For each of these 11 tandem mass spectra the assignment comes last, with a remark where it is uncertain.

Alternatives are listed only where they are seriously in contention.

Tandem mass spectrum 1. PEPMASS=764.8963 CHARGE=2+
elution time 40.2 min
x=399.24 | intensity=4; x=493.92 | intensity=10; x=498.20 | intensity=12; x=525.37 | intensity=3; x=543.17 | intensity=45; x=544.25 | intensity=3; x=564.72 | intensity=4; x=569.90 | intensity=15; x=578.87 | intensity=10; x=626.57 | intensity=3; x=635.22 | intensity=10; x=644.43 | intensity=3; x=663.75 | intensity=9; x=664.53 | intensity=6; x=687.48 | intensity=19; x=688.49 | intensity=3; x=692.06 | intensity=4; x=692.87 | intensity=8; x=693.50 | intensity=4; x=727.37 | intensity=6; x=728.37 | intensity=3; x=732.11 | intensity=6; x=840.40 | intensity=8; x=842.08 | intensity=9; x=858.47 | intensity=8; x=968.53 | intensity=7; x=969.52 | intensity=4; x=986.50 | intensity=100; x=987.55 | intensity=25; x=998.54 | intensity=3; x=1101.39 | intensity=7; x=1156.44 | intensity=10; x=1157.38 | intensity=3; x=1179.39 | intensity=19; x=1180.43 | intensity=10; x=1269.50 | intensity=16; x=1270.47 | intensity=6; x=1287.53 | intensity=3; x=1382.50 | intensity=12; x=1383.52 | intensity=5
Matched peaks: {"493.92": "y9²⁺", "543.17": "b4", "544.25": "b4 M+1", "578.87": "b10²⁺", "635.22": "b11²⁺ or y11-H2O²⁺", "644.43": "y11²⁺", "687.48": "y6", "688.49": "y6 M+1", "692.87": "y12²⁺", "727.37": "b6", "728.37": "b6 M+1", "842.08": "b7", "968.53": "y9-H2O", "986.50": "y9", "987.55": "y9 M+1", "998.54": "b8", "1101.39": "y10", "1156.44": "b10", "1157.38": "b10 M+1", "1269.50": "b11", "1270.47": "b11 M+1", "1287.53": "y11", "1382.50": "b12", "1383.52": "b12 M+1"}
Ranking:
  (cam)-SPWDPSDRSALLK | fairly high, 85%
PTMs: carbamidomethylation on the N-terminus
Chemical formula: C67H105N19O22
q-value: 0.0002
From protein: Natriuretic peptides A (Nppa, P05125)
Species: Mus musculus
Observed mass: 1527.778 Da
Residues whose order the peaks leave open: P5-S6, S9-A10

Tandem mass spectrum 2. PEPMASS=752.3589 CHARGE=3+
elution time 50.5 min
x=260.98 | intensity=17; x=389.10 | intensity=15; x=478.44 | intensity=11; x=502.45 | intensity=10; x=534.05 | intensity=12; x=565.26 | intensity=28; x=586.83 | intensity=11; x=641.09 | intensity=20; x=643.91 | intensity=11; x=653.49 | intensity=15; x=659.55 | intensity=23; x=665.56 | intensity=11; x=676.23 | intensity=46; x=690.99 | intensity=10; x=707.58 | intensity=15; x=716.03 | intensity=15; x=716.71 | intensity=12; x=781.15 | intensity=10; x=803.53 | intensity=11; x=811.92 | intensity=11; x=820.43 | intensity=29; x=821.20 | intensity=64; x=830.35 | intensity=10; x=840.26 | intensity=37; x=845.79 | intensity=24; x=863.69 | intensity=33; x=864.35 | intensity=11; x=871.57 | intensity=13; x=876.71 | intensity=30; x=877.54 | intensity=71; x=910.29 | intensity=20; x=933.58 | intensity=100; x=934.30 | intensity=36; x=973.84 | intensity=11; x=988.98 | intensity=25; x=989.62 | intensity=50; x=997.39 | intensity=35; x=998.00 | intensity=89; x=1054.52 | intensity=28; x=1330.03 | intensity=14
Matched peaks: {"260.98": "b2", "389.10": "b3", "478.44": "y7²⁺", "565.26": "y4", "665.56": "y16³⁺", "676.23": "y11²⁺", "811.92": "y13-H2O²⁺", "821.20": "y13²⁺", "840.26": "y6", "845.79": "b14²⁺", "877.54": "y14²⁺", "933.58": "y15²⁺", "988.98": "y16-H2O²⁺", "998.00": "y16²⁺", "1054.52": "y17²⁺"}
Ranking:
  FLQLLC(cam)EGHN(deam)SDFQNYLR | medium, 75%
  FLQLLC(cam)EGHNSDFQ(deam)NYLR | very low, 15%
The peaks do not settle the modification site.
From protein: Ryanodine receptor 2 (Ryr2, E9Q401)
Species: Mus musculus
Observed mass: 2254.055 Da

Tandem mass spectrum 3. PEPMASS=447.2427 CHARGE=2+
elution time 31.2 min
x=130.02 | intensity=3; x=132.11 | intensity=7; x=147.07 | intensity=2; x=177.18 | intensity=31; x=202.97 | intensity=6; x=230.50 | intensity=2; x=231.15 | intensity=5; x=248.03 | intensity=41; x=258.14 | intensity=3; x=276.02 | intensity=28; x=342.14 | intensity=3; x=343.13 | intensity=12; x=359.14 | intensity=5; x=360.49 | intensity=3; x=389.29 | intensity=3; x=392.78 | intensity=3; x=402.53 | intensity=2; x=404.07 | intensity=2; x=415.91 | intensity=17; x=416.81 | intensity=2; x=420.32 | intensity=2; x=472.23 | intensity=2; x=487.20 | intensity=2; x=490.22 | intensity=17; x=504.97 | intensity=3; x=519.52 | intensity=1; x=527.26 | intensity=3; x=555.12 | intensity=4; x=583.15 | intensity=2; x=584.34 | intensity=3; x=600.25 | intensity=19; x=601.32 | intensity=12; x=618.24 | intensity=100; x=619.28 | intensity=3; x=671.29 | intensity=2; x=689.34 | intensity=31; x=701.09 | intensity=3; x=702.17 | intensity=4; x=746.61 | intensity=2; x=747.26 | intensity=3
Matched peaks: {"130.02": "y1-NH3", "147.07": "y1", "177.18": "a1", "248.03": "a2", "276.02": "b2 or y2", "389.29": "y3", "404.07": "b3", "472.23": "y4-H2O", "490.22": "y4", "600.25": "b5-H2O or y5-H2O", "618.24": "y5", "619.28": "y5 M+1", "671.29": "y6-H2O", "689.34": "y6", "747.26": "b6"}
Ranking:
  (cam)-FAQTLEK | medium, 70%
Observed mass: 892.471 Da

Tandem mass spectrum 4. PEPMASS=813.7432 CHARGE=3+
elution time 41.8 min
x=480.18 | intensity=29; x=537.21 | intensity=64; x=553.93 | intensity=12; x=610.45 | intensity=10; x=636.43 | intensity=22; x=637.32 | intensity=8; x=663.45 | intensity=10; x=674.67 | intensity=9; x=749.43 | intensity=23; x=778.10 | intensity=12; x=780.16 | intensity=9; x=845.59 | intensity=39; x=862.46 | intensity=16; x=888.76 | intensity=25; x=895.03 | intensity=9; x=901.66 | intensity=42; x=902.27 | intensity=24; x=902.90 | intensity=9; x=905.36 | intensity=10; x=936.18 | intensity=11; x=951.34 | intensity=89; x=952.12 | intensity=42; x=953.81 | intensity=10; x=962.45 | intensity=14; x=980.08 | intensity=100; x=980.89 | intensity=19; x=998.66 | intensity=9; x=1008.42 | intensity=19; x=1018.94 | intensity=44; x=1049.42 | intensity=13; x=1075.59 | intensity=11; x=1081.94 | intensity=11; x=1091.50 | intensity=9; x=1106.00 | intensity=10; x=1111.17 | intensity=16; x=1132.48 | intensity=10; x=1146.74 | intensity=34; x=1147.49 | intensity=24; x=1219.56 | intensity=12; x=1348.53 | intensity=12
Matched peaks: {"480.18": "b4", "610.45": "b10²⁺ or y14³⁺", "663.45": "y5", "674.67": "b11²⁺", "888.76": "b14²⁺", "962.45": "y7", "980.08": "y15²⁺", "1018.94": "b16²⁺", "1049.42": "y16-H2O²⁺", "1091.50": "y8", "1219.56": "b10", "1348.53": "b11"}
Ranking:
  ILPRMHEDINEEWISD(cam)KTR | very low, 20%
  ILPRMHEDINEEWISDK(cam)TR | very low, 10%
The peaks do not settle the modification site.
Observed mass: 2438.208 Da

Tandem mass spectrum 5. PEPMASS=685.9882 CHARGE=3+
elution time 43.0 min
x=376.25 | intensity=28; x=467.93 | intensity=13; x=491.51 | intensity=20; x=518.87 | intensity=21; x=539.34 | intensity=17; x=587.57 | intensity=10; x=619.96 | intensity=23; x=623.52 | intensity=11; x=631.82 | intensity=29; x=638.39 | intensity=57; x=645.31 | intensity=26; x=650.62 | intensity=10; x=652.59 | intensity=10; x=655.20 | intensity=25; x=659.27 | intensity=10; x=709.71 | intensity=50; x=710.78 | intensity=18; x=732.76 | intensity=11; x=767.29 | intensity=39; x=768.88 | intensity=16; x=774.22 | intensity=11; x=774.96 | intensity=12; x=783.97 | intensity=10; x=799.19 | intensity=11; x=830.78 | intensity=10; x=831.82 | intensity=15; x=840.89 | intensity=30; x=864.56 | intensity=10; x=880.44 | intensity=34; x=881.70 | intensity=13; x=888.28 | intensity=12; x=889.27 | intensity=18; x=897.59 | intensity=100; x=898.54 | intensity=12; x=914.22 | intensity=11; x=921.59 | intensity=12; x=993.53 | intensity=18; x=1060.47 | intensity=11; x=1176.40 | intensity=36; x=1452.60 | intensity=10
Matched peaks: {"376.25": "y4", "631.82": "y16³⁺", "638.39": "y6", "645.31": "b10²⁺", "709.71": "b11²⁺", "767.29": "y7", "840.89": "b13²⁺", "880.44": "y8", "897.59": "y15²⁺", "993.53": "y9", "1176.40": "b9"}
Ranking:
  YVDEAH(cam)QYILEFDGGSR | low, 60%
Observed mass: 2054.943 Da

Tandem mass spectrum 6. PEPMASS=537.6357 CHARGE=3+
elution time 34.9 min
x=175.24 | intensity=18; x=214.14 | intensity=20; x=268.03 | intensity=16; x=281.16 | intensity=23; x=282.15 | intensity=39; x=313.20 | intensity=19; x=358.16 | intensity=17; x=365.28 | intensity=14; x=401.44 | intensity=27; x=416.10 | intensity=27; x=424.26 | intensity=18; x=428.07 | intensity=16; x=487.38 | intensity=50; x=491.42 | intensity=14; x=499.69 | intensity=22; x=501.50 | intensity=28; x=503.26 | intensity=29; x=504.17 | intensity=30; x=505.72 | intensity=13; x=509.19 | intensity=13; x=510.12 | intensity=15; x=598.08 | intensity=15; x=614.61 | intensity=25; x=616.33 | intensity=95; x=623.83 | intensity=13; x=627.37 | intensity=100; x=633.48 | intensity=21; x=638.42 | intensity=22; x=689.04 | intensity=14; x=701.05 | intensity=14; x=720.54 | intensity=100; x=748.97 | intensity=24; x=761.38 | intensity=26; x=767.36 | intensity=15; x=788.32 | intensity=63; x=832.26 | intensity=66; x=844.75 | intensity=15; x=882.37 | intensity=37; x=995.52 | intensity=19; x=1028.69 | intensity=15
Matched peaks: {"175.24": "y1", "358.16": "b4", "365.28": "y6²⁺", "416.10": "y3", "487.38": "y4", "499.69": "y14³⁺", "616.33": "y5", "627.37": "y11²⁺", "720.54": "y13²⁺", "748.97": "y14²⁺", "882.37": "b9", "995.52": "b10", "1028.69": "y9"}
Ranking:
  (cam)-GGGEPKGELLEAIKR | medium, 70%
Observed mass: 1609.885 Da

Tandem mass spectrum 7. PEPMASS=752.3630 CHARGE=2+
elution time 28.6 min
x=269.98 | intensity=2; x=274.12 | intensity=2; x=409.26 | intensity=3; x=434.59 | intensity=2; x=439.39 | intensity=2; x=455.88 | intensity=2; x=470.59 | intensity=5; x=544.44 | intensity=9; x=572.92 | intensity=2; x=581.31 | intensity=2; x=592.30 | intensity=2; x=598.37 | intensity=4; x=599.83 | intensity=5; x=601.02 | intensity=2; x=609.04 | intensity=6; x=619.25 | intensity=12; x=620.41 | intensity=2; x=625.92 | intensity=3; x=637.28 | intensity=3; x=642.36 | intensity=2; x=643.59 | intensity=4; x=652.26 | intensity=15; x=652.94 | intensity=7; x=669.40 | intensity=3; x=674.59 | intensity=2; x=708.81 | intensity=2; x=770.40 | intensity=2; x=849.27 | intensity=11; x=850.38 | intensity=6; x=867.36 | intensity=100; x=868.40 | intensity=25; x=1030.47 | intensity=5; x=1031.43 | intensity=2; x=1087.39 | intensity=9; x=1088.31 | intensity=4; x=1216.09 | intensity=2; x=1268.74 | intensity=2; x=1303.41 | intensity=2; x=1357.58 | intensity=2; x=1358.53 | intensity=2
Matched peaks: {"269.98": "b3-H2O", "544.44": "y9²⁺", "581.31": "y4-NH3", "598.37": "y4", "599.83": "y10-H2O²⁺", "619.25": "b6-H2O", "620.41": "b6-H2O M+1", "637.28": "b6", "652.26": "y5-NH3 or y11²⁺", "669.40": "y5", "770.40": "y6", "849.27": "y7-H2O", "867.36": "y7", "868.40": "y7 M+1", "1030.47": "y8", "1031.43": "y8 M+1", "1087.39": "y9", "1088.31": "y9 M+1", "1357.58": "b12", "1358.53": "b12 M+1"}
Ranking:
  SLSEGYPTAQH(cam)EK | medium, 65%
  SLSEGYPTAQHE(cam)K | very low, 10%
The peaks do not settle the modification site.
Observed mass: 1502.711 Da

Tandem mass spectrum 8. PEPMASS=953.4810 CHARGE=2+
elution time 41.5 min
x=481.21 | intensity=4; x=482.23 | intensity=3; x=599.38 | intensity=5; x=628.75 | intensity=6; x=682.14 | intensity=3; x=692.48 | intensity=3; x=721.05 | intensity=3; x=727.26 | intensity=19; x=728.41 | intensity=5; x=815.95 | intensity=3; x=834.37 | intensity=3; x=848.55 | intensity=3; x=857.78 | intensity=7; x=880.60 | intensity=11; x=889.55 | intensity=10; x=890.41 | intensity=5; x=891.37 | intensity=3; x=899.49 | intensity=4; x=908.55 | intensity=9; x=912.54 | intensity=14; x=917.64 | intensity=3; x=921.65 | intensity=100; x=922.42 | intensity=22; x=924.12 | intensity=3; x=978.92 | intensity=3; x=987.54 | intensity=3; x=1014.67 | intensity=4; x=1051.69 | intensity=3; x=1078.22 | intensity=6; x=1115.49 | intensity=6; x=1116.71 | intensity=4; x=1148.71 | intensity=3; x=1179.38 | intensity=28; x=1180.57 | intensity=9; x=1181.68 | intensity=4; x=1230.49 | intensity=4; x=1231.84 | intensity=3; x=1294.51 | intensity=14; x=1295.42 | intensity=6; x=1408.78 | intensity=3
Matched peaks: {"481.21": "b4-H2O", "692.48": "y5", "727.26": "b6", "728.41": "b6 M+1", "880.60": "b15²⁺ or y15-H2O²⁺", "889.55": "y15²⁺", "908.55": "y7", "1179.38": "y10", "1180.57": "y10 M+1", "1294.51": "y11", "1295.42": "y11 M+1"}
Ranking:
  (cam)-APSWIDTGLSEM(ox)RLEK | medium, 70%
Observed mass: 1904.947 Da

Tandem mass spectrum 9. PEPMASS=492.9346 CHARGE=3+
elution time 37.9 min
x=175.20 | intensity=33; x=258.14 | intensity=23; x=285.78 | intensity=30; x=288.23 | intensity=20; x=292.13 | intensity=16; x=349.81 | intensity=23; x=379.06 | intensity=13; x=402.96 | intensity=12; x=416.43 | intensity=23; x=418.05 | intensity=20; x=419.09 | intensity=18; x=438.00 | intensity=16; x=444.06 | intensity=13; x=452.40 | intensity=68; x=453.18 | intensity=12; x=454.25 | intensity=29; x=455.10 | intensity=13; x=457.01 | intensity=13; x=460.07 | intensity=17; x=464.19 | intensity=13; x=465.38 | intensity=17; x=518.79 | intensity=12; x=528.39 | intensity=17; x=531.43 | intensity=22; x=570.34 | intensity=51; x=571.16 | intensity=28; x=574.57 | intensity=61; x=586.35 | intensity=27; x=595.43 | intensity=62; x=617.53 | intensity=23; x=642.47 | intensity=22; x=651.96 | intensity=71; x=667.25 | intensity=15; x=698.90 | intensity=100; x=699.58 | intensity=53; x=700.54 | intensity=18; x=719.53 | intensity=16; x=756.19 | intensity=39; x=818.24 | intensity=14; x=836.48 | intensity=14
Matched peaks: {"175.20": "y1", "285.78": "b5²⁺", "288.23": "y2", "379.06": "b7²⁺", "416.43": "y3", "452.40": "b8²⁺", "454.25": "y8²⁺ or b4-NH3", "531.43": "b10²⁺", "570.34": "b5", "574.57": "y5", "586.35": "b11-H2O²⁺", "595.43": "b11²⁺", "651.96": "b12²⁺", "756.19": "b7", "836.48": "y7"}
Ranking:
  (cam)-KSPTVADFSAQIR | medium, 65%
Observed mass: 1475.782 Da

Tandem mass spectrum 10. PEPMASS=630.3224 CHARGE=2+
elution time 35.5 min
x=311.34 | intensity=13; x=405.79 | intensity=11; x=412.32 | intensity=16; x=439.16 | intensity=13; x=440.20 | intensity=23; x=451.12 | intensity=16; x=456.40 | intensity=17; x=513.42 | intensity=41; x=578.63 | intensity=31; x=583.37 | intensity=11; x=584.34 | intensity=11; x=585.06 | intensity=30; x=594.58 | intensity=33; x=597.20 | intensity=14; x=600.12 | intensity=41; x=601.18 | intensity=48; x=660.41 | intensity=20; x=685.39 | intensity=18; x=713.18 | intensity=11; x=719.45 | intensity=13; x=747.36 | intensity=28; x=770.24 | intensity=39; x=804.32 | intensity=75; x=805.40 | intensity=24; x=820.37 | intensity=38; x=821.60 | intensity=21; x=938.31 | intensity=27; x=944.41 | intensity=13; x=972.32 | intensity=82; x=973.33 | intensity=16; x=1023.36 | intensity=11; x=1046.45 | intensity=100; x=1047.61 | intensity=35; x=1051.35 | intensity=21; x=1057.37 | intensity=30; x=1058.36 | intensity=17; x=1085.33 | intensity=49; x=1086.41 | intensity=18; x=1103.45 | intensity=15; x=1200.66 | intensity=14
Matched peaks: {"311.34": "b2", "412.32": "a3", "439.16": "y4-NH3", "440.20": "b3", "456.40": "y4", "513.42": "y5", "583.37": "b4-NH3", "600.12": "b4", "660.41": "y6", "747.36": "b5", "804.32": "b6", "805.40": "b6 M+1", "820.37": "y7", "944.41": "a8", "972.32": "b8", "973.33": "b8 M+1", "1046.45": "y9", "1047.61": "y9 M+1", "1085.33": "b9", "1086.41": "b9 M+1"}
Ranking:
  (cam)-RPEC(cam)FGPALR | medium, 70%
Observed mass: 1258.630 Da

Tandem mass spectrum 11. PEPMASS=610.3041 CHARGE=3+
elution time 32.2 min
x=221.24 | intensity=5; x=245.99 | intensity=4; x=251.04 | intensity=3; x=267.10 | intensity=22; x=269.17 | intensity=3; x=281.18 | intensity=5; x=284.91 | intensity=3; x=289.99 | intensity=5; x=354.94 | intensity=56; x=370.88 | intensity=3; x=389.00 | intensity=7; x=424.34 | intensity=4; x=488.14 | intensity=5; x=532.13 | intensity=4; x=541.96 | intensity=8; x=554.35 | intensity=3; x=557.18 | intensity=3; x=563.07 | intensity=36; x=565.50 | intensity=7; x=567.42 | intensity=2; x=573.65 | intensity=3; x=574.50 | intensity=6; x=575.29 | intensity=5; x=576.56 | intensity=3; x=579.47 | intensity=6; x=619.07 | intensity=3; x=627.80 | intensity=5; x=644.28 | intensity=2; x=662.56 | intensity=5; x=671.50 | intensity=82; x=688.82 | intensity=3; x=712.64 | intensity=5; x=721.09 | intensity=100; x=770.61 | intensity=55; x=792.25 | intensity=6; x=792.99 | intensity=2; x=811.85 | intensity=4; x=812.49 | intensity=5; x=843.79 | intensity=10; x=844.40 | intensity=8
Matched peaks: {"245.99": "y2", "289.99": "b3", "389.00": "b4", "488.14": "b5", "563.07": "y9²⁺ or y14³⁺", "627.80": "y10²⁺", "671.50": "y11²⁺", "721.09": "y12²⁺", "770.61": "y13²⁺", "792.25": "b14²⁺", "843.79": "y14²⁺"}
Ranking:
  AAM(ox)VVSEEDH(cam)LKAEAR | low, 50%
  AAM(ox)VVSEE(cam)DHLKAEAR | very low, 10%
  AAM(ox)VVSEED(cam)HLKAEAR | very low, 5%
The peaks do not settle the modification site.
Observed mass: 1827.890 Da

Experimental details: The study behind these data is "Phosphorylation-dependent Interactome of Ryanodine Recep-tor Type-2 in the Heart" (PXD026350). Organism(s): Mus musculus. The study maps proteins that bind the cardiac ryanodine receptor RyR2 in mouse ventricles and asks how phosphorylation at serine 2814 changes these interactions. Wild-type ventricular lysates were pulled down with anti-RyR2 antibody, IgG isotype control or beads only. Parallel anti-RyR2 pull-downs were done from wild-type, S2814A (non-phosphorylatable) and S2814D (phosphomimetic) knock-in mice. Experimental condition: material: heart ventricle lysate. The proteins had been digested by trypsin. Mass spectrometer LTQ Orbitrap Discovery, fragmentation CID. Fragment m/z values are accurate only to about 0.5.